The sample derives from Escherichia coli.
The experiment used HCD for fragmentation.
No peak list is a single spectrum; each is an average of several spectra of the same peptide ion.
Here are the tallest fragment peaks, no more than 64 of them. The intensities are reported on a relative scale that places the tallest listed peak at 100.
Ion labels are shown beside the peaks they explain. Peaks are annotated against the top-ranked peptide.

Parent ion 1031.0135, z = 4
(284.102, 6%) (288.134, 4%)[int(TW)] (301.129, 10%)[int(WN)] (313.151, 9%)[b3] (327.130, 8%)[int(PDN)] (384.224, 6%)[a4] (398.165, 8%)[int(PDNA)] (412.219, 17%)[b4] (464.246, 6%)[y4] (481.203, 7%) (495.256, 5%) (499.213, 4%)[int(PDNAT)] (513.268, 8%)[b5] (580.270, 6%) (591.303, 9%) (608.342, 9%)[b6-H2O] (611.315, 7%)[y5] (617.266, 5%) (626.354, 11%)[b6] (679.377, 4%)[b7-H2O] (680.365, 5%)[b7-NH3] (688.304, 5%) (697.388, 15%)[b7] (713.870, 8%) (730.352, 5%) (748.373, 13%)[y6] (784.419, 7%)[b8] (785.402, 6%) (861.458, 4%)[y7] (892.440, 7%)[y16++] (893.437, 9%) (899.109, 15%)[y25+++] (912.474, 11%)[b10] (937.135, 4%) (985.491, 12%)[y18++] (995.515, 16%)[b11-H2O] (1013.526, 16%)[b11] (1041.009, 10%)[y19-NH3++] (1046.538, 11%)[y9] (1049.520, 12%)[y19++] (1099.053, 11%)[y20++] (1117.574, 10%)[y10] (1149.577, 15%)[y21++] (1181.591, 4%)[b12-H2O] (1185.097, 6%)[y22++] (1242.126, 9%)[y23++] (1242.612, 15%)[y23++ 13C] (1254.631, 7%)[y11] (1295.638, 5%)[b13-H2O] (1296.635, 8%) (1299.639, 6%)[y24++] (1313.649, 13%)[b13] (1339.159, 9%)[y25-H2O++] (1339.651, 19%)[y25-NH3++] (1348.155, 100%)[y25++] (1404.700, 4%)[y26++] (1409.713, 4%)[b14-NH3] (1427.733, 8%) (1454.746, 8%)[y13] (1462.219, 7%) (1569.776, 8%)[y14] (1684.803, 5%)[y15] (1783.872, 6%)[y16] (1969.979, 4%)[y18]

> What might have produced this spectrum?
PTNVTLASGATWNIPDNATVQSVVDDLSHAGQIHFTSTR (99%)

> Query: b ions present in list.
b3, b4, b5, b6, b7, b8, b10, b11 and b13.

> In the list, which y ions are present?
y4, y5, y6, y7, y9, y10, y11, y13, y14, y15, y16, y18, y19, y20, y21, y22, y23, y24, y25 and y26.

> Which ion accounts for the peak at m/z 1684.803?
m/z 1684.803 represents y15, namely the last 15 residues (DDLSHAGQIHFTSTR), charge 1+.